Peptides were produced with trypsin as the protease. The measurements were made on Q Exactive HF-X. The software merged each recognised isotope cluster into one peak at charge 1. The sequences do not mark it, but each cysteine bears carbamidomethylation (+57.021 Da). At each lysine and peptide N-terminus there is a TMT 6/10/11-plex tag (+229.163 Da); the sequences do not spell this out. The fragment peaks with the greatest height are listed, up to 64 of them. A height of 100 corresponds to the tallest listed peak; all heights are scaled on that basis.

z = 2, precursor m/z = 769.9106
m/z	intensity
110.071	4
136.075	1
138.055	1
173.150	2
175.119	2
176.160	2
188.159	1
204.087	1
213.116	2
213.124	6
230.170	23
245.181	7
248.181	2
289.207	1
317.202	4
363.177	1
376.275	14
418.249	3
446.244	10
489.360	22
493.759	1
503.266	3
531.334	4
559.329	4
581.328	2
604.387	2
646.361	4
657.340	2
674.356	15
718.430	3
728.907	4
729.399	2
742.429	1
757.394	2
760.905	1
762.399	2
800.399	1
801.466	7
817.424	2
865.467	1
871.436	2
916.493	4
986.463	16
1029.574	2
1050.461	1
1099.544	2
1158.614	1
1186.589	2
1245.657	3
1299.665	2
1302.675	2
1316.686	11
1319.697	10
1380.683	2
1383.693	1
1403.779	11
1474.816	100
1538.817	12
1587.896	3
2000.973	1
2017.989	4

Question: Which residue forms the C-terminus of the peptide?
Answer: That is lysine (K).

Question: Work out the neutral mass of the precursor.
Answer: Take the m/z, subtract 1.00728, multiply what remains by 2, and you get 1537.807 Da.

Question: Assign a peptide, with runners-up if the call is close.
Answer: SEIDM[Oxidation]NDIK
Confidence: 99%
Alternative assignments: none

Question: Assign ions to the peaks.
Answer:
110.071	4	?
136.075	1	?
138.055	1	?
173.150	2	?
175.119	2	?
176.160	2	?
188.159	1	?
204.087	1	?
213.116	2	?
213.124	6	?
230.170	23	intact tag
245.181	7	?
248.181	2	?
289.207	1	a1
317.202	4	b1
363.177	1	?
376.275	14	y1
418.249	3	a2
446.244	10	b2
489.360	22	y2
493.759	1	?
503.266	3	?
531.334	4	a3
559.329	4	b3
581.328	2	?
604.387	2	y3
646.361	4	a4
657.340	2	?
674.356	15	b4
718.430	3	y4
728.907	4	?
729.399	2	?
742.429	1	?
757.394	2	b5-CH4SO
760.905	1	p-H2O^2
762.399	2	?
800.399	1	?
801.466	7	y5-CH4SO
817.424	2	?
865.467	1	y5
871.436	2	b6-CH4SO
916.493	4	y6-CH4SO
986.463	16	b7-CH4SO
1029.574	2	y7-CH4SO
1050.461	1	b7
1099.544	2	b8-CH4SO
1158.614	1	y8-CH4SO
1186.589	2	?
1245.657	3	?
1299.665	2	?
1302.675	2	?
1316.686	11	?
1319.697	10	?
1380.683	2	?
1383.693	1	?
1403.779	11	?
1474.816	100	?
1538.817	12	p
1587.896	3	?
2000.973	1	?
2017.989	4	?

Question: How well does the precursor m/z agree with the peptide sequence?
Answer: The error is +0.2 ppm relative to the theoretical m/z of 769.9105.